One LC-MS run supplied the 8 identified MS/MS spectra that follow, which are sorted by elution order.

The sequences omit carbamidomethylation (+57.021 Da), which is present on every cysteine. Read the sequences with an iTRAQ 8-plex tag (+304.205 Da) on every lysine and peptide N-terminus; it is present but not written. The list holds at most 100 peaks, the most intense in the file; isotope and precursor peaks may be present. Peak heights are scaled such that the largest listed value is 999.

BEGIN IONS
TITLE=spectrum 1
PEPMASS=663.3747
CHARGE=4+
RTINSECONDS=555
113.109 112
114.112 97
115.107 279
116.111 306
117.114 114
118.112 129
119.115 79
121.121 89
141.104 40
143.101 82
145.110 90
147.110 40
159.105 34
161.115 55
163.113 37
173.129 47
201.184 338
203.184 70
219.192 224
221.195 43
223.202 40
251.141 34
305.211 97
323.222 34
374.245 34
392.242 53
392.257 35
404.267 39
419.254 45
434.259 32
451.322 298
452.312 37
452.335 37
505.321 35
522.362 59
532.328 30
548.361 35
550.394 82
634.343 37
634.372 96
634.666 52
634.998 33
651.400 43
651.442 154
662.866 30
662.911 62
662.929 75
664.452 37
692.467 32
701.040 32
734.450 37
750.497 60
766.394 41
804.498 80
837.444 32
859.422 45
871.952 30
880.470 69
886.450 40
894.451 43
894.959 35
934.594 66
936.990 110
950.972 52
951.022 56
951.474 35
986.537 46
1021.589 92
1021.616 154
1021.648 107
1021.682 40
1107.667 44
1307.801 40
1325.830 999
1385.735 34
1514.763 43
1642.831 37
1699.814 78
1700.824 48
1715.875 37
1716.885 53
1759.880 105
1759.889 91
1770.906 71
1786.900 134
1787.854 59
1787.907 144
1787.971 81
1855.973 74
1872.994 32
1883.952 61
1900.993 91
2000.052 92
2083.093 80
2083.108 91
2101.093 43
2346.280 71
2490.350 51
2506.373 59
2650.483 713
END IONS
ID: NLRGENEREEQGAIVTVK
Probability correct: 90%
Molecular formula: C98[13C]14H192N34[15N]2O37; Theoretical neutral mass: 2649.4659 Da; Precursor error: +1.4 ppm; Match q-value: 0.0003; Observed mass: 2649.470 Da; Residues whose order the peaks leave open: L2-E10, Q11-G12
Peak identities:
451.32,y1
550.39,y2
651.44,y3
750.50,y4
419.25,b1
766.39,b10++
1716.89,b12
894.45,b13++
1900.99,b14
634.34,b14+++
2000.05,b15
2101.09,b16
701.04,b16+++
880.47,y13-NH3++
1385.74,b9-NH3
1514.76,b10-NH3
1642.83,b11-NH3
1699.81,b12-NH3
1770.91,b13-NH3
1883.95,b14-NH3
2083.09,b16-H2O
1872.99,a14
2650.48,parent
113.11,tag reporter
114.11,tag reporter
115.11,tag reporter
116.11,tag reporter
117.11,tag reporter
118.11,tag reporter
119.12,tag reporter
121.12,tag reporter
894.96,b13++ isotope
1700.82,b12-NH3 isotope

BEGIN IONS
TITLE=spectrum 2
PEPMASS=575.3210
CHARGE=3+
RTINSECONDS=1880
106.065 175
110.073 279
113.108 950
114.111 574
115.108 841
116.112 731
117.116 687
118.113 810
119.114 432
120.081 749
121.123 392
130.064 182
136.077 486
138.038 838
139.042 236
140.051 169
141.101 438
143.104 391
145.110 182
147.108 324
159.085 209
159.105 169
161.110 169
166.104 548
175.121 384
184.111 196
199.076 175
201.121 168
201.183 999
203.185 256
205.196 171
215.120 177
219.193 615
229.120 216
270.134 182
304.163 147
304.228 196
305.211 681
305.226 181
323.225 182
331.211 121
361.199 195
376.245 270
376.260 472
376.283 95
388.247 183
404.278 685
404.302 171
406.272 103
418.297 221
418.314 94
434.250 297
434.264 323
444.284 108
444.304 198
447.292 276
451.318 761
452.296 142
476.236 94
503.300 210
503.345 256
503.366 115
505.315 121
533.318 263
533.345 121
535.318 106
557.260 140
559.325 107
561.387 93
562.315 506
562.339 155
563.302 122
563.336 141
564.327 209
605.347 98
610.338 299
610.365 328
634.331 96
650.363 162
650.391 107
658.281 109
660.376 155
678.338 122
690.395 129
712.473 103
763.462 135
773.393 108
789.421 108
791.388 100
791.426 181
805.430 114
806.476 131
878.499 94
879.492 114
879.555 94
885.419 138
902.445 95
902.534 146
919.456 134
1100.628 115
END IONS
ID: VVGQSADLFSLQR
Probability correct: 90%
Molecular formula: C69[13C]7H126N21[15N]O23; Theoretical neutral mass: 1722.9571 Da; Precursor error: -9.3 ppm; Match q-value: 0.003; Observed mass: 1722.941 Da; Residues whose order the peaks leave open: G3-D7, S10-Q12
Peak identities:
175.12,y1
503.30,y4
650.36,y5
763.46,y6
404.28,b1
503.35,b2
376.28,a1
113.11,tag reporter
114.11,tag reporter
115.11,tag reporter
116.11,tag reporter
117.12,tag reporter
118.11,tag reporter
119.11,tag reporter

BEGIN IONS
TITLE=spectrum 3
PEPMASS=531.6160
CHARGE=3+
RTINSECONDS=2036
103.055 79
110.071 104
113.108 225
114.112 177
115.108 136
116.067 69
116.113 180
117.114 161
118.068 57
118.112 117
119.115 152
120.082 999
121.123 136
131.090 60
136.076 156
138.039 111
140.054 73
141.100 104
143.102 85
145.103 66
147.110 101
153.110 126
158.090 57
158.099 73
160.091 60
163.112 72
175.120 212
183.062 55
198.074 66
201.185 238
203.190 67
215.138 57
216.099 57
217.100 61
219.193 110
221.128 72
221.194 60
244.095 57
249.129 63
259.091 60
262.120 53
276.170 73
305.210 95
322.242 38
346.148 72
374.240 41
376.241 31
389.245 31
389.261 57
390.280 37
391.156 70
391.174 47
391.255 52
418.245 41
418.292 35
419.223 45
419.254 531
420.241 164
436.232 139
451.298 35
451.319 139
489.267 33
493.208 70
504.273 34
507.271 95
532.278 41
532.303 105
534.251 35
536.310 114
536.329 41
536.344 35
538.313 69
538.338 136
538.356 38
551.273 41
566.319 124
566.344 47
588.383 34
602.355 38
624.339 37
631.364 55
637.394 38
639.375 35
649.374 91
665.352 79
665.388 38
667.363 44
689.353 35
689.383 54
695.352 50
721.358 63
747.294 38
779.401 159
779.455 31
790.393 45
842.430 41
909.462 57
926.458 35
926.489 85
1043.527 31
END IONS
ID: NFTFNEFITR
Probability correct: 99%
Molecular formula: C67[13C]7H109N18[15N]O20; Theoretical neutral mass: 1591.8301 Da; Precursor error: -2.5 ppm; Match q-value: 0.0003; Observed mass: 1591.826 Da; Residues whose order the peaks leave open: none
Peak identities:
175.12,y1
276.17,y2
389.25,y3
536.31,y4
665.35,y5
779.40,y6
926.46,y7
419.25,b1
566.32,b2
667.36,b3
158.09,y1-NH3
909.46,y7-NH3
391.26,a1
538.34,a2
639.38,a3
391.16,int FNE
305.21,intact tag
113.11,tag reporter
114.11,tag reporter
115.11,tag reporter
116.11,tag reporter
117.11,tag reporter
118.11,tag reporter
119.12,tag reporter

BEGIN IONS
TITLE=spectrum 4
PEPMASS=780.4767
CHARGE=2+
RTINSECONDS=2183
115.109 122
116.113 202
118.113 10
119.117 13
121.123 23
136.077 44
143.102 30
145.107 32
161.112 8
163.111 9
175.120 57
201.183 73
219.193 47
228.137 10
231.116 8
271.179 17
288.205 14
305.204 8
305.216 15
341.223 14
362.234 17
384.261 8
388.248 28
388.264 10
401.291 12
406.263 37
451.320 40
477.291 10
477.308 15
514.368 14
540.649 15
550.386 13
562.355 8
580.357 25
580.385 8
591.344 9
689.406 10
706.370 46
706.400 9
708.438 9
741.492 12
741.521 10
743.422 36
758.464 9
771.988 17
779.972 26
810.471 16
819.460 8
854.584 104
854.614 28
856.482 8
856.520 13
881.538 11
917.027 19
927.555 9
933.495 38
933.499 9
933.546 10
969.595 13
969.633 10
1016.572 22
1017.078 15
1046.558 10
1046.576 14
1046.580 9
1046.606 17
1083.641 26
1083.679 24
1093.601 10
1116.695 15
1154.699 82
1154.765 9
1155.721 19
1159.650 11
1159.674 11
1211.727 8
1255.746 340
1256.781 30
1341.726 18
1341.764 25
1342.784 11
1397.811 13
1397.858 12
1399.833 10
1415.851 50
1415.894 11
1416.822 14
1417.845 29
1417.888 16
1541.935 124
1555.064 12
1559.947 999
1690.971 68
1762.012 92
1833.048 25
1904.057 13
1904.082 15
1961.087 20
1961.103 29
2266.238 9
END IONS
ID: TANDLNLLILR
Probability correct: 99%
Molecular formula: C62[13C]7H122N19[15N]O20; Theoretical neutral mass: 1558.9349 Da; Precursor error: +2.5 ppm; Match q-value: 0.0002; Observed mass: 1558.939 Da; Residues whose order the peaks leave open: none
Peak identities:
175.12,y1
288.21,y2
401.29,y3
514.37,y4
741.49,y6
854.58,y7
969.60,y8
1083.64,y9
1154.70,y10
406.26,b1
477.29,b2
591.34,b3
706.37,b4
819.46,b5
933.50,b6
1046.58,b7
1159.67,b8
271.18,y2-NH3
384.26,y3-NH3
1255.75,b9-NH3
1559.95,parent
305.22,intact tag
115.11,tag reporter
116.11,tag reporter
118.11,tag reporter
119.12,tag reporter

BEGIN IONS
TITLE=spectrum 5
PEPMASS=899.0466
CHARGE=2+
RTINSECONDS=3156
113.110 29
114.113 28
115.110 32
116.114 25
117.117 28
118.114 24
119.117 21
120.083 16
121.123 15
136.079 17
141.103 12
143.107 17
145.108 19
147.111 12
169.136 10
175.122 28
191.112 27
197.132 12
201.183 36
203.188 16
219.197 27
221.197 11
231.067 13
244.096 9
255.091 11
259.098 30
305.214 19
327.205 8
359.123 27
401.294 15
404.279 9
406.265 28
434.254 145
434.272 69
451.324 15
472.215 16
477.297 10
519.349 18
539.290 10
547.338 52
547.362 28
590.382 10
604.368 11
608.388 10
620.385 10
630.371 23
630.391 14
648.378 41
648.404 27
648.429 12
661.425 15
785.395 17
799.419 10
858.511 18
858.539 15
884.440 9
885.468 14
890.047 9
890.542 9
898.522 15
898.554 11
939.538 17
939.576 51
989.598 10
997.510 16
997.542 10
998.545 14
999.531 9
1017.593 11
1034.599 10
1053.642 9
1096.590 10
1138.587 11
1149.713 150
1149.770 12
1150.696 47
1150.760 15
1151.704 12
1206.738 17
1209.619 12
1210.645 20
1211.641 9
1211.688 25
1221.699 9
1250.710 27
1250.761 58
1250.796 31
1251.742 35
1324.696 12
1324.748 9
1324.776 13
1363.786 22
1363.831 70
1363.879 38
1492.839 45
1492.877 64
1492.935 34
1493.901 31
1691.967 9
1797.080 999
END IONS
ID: EITPLPVVNELLR
Probability correct: 99%
Molecular formula: C75[13C]7H141N20[15N]O23; Theoretical neutral mass: 1796.0714 Da; Precursor error: +4.0 ppm; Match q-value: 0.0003; Observed mass: 1796.079 Da; Residues whose order the peaks leave open: P4-L5, P6-E10
Peak identities:
175.12,y1
401.29,y3
939.58,y8
1149.71,y10
1250.76,y11
1363.83,y12
434.25,b1
547.34,b2
648.38,b3
858.51,b5
630.37,b3-H2O
1250.71,b9-NH3
1492.84,b11-NH3
406.27,a1
519.35,a2
620.39,a3
890.05,parent-H2O++
1797.08,parent
305.21,intact tag
113.11,tag reporter
114.11,tag reporter
115.11,tag reporter
116.11,tag reporter
117.12,tag reporter
118.11,tag reporter
119.12,tag reporter
890.54,parent-H2O++ isotope

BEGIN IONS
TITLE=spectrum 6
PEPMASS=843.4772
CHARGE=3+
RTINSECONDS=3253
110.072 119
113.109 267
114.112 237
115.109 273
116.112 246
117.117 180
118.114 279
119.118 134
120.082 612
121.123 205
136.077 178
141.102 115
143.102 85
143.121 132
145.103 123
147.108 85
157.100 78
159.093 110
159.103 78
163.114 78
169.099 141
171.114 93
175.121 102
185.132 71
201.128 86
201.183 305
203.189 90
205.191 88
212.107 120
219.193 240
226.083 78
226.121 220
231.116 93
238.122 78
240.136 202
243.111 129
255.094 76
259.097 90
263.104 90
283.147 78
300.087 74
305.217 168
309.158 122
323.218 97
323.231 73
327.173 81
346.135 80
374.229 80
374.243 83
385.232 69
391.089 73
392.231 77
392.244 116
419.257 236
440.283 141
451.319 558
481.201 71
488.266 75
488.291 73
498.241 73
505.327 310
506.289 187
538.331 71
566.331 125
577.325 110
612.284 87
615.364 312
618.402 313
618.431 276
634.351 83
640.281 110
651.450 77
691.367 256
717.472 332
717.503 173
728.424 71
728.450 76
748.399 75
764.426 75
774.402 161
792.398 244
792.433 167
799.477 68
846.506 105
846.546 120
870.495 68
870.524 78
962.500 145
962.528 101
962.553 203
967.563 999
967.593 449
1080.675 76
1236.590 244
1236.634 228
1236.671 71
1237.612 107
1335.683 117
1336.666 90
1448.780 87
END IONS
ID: SILVEDCDVLLPAALGGVINR
Probability correct: 90%
Could also be: SILVEDCDVLIPAALGGVINR (prob. 10%)
Molecular formula: C104[13C]7H190N29[15N]O34S; Theoretical neutral mass: 2527.3987 Da; Precursor error: +4.4 ppm; Observed mass: 2527.410 Da; Residues whose order the peaks leave open: E5-D8, G16-N20
Peak identities (best match):
175.12,y1
615.36,y6
728.45,y7
799.48,y8
870.52,y9
967.56,y10
1080.68,y11
392.24,b1
505.33,b2
618.40,b3
717.47,b4
1236.59,b8
1335.68,b9
1448.78,b10
240.14,int PAA
305.22,intact tag
113.11,tag reporter
114.11,tag reporter
115.11,tag reporter
116.11,tag reporter
117.12,tag reporter
118.11,tag reporter
119.12,tag reporter

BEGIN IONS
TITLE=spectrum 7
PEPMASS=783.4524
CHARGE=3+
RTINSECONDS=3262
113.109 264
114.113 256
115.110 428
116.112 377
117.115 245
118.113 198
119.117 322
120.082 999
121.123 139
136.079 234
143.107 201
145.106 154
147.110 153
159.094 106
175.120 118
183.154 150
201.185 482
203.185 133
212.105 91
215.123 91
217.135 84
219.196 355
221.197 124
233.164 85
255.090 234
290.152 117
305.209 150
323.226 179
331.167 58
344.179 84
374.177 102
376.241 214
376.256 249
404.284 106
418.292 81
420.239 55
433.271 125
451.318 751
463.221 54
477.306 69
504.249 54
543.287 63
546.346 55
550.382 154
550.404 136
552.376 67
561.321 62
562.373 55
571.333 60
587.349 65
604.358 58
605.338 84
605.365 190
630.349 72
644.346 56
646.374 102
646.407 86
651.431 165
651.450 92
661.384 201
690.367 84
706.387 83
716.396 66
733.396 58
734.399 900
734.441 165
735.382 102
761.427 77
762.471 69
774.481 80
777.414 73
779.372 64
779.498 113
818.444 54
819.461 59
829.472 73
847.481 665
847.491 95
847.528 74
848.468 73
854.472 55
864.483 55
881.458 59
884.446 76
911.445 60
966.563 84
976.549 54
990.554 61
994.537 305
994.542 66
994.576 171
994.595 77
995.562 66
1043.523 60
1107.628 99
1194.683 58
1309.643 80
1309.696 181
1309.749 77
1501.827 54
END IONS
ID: ATQELFLSDFLQTVK
Probability correct: 99%
Molecular formula: C94[13C]14H174N24[15N]2O31; Theoretical neutral mass: 2347.3249 Da; Precursor error: +4.5 ppm; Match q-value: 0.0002; Observed mass: 2347.335 Da; Residues whose order the peaks leave open: F10-L11
Peak identities:
451.32,y1
550.38,y2
651.43,y3
779.50,y4
1501.83,y10
376.26,b1
477.31,b2
605.37,b3
734.40,b4
847.48,b5
994.54,b6
1107.63,b7
1194.68,b8
1309.70,b9
762.47,y4-NH3
587.35,b3-H2O
716.40,b4-H2O
829.47,b5-H2O
976.55,b6-H2O
463.22,int FLSD
113.11,tag reporter
114.11,tag reporter
115.11,tag reporter
116.11,tag reporter
117.12,tag reporter
118.11,tag reporter
119.12,tag reporter

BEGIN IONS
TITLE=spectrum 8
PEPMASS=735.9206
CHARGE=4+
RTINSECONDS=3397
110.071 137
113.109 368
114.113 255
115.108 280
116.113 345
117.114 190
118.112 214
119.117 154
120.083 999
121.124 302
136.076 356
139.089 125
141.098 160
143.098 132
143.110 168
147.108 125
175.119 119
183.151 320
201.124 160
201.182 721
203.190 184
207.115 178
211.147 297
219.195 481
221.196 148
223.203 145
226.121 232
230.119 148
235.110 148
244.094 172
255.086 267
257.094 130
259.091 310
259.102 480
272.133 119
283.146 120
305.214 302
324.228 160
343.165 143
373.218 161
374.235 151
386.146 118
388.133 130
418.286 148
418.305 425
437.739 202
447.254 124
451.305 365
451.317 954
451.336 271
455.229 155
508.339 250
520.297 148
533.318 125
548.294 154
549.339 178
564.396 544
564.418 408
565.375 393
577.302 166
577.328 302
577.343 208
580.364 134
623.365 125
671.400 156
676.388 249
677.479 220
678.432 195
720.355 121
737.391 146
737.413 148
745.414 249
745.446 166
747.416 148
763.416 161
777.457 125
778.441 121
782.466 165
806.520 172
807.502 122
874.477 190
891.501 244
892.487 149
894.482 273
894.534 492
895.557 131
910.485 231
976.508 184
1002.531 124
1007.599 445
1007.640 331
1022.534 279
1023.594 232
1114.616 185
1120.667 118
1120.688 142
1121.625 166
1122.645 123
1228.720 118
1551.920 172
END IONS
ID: IFISELIVDQMSPQTQEIIK
Probability correct: 99%
Molecular formula: C119[13C]14H222N30[15N]2O39S; Theoretical neutral mass: 2939.6503 Da; Precursor error: +1.0 ppm; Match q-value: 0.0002; Observed mass: 2939.653 Da; Residues whose order the peaks leave open: I3-E5, V8-Q16
Peak identities:
451.32,y1
564.40,y2
677.48,y3
806.52,y4
418.31,b1
565.38,b2
894.53,b5
1007.60,b6
1120.69,b7
305.21,intact tag
113.11,tag reporter
114.11,tag reporter
115.11,tag reporter
116.11,tag reporter
117.11,tag reporter
118.11,tag reporter
119.12,tag reporter

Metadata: Species sampled: Arachis hypogaea. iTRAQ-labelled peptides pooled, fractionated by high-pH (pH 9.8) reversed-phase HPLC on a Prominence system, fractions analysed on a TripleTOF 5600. Recorded for this sample: run type: fraction series; material: shell; extract: high-pH reversed-phase peptide fraction; itraq channels: mixed treatment conditions. The proteins were cleaved with trypsin. The instrument was TripleTOF 5600.